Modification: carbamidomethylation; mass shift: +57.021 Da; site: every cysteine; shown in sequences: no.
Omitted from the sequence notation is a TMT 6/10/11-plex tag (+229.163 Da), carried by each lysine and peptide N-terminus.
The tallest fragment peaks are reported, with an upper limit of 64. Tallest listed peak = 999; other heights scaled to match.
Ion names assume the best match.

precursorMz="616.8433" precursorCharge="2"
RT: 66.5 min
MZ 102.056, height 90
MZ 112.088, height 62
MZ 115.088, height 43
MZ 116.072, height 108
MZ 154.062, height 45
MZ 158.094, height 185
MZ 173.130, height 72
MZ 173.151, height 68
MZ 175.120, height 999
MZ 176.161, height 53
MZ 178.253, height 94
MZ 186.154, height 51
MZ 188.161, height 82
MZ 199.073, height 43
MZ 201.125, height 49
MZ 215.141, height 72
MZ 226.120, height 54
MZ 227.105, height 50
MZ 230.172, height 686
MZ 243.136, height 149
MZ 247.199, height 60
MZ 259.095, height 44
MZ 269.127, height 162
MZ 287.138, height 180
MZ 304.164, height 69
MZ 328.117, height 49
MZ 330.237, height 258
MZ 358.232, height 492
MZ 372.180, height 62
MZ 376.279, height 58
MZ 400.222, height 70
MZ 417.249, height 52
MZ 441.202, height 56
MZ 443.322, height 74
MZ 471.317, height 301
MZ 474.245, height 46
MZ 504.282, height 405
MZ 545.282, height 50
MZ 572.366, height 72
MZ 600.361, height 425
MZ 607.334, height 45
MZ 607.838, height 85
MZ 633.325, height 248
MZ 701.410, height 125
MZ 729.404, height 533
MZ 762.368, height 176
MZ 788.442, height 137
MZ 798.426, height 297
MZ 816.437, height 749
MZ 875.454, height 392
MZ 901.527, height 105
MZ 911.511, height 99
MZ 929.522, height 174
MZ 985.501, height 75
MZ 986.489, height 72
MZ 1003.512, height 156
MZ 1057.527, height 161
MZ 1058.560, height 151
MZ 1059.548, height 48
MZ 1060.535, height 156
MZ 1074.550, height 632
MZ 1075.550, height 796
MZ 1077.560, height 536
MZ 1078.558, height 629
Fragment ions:
mz,ion
102.056,E immonium
112.088,R-NH3 immonium
158.094,y1-NH3
173.130,internal SL-CO
175.120,y1
201.125,internal SL
215.141,internal LE-CO
230.172,whole tag
243.136,internal LE
259.095,internal EE
287.138,y2-NH3
304.164,y2
330.237,a1
358.232,b1
372.180,internal LEE
400.222,y3-NH3
417.249,y3
443.322,a2
471.317,b2
504.282,y4
572.366,a3
600.361,b3
607.838,parent-H2O++
633.325,y5
701.410,a4
729.404,b4
762.368,y6
788.442,a5
798.426,b5-H2O
816.437,b5
875.454,y7
901.527,a6
911.511,b6-H2O
929.522,b6
1058.560,b7
ID: QLEESLER [0.99]
Chemical formula: C49[13C]4H90N13[15N]O19
Calculated monoisotopic mass: 1231.6611 Da
Precursor mass error: +8.9 ppm
Bonds covered: 7 of 7
Source protein: ABC transporter related (Dhaf_3220, B8G1I7)
Residues: 629-636
Organism: Desulfitobacterium hafniense
Neutral mass: 1231.672 Da
Stretches of unproven order: none

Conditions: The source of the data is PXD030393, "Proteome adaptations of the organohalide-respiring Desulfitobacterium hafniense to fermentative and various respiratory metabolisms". Sample species: Desulfitobacterium hafniense DCB-2. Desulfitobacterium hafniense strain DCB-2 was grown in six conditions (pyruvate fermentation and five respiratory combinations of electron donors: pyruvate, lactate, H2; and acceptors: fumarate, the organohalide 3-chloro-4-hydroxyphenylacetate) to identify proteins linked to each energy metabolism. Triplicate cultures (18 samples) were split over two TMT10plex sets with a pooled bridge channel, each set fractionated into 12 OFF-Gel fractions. Enzyme used for proteolysis: trypsin. Measured on Orbitrap Fusion Lumos (HCD).